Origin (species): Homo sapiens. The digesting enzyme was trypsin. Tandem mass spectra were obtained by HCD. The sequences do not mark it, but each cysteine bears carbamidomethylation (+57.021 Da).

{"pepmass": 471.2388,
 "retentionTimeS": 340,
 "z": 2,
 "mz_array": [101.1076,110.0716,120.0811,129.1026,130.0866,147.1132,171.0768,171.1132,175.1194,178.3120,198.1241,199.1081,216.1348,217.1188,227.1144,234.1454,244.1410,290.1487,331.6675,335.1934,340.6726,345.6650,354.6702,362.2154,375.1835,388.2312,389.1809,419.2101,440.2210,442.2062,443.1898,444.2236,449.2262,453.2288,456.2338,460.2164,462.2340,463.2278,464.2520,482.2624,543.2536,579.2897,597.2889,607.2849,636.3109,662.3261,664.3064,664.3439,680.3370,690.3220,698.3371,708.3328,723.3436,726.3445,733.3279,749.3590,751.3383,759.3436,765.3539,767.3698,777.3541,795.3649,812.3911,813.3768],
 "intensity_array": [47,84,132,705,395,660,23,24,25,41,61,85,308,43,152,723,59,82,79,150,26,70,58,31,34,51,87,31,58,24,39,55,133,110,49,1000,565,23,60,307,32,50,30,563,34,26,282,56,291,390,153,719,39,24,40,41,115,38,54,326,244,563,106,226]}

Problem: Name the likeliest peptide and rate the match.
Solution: SRTN(+0.98)FTSK 99%

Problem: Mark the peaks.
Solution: {"147.11": "y(1)+", "234.15": "y(2)+", "335.19": "y(3)+", "482.26": "y(4)+", "597.29": "y(5)+", "698.34": "y(6)+", "244.14": "b(2)+", "460.22": "b(4)+", "607.28": "b(5)+", "708.33": "b(6)+", "354.67": "b(6)++", "795.36": "b(7)+", "129.10": "y(1)-H2O+", "130.09": "y(1)-NH3+", "216.13": "y(2)-H2O+", "217.12": "y(2)-NH3+", "464.25": "y(4)-H2O+", "419.21": "y(7)-NH3++", "227.11": "b(2)-NH3+", "442.21": "b(4)-H2O+", "443.19": "b(4)-NH3+", "690.32": "b(6)-H2O+", "345.67": "b(6)-H2O++", "777.35": "b(7)-H2O+", "389.18": "b(7)-H2O++", "579.29": "a(5)+", "680.34": "a(6)+", "767.37": "a(7)+", "462.23": "prec-H2O++", "101.11": "immonium K", "120.08": "immonium F"}